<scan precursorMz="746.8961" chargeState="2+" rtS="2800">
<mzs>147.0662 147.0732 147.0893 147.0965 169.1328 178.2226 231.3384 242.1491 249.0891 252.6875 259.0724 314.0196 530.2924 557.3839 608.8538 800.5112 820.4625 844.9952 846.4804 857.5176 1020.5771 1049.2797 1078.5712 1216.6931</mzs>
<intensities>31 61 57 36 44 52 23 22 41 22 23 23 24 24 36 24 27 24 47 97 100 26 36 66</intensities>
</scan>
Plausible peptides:
  M(ox)EPVYGTVIQLAR (confidence 90%)
Intensity explained: 40% | Cleavages seen: 3 of 12 | Protein: Acyltransferase family protein (MSMEG_6409, A0R634) | Organism: Mycolicibacterium smegmatis | Order not fixed by the main ion series: M1-E2, P3-V4, G6-R13
What each peak is:
mz,ion
242.15,internal-IQ
249.09,a_2
259.07,b_2-H2O
608.85,y_11++
857.52,y_8
1020.58,y_9
1216.69,y_11

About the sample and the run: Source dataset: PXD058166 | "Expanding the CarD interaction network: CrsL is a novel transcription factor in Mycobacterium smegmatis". Origin (species): Mycolicibacterium smegmatis. The sample: material: cells; genotype: wild type (untagged); time: stationary phase (24 h); medium: Middlebrook 7H9 with 0.2% glycerol and 0.05% Tween 80; extract: anti-FLAG immunoprecipitation eluate. The digestion used trypsin. Instrument: Orbitrap Fusion Lumos (fragmentation by HCD).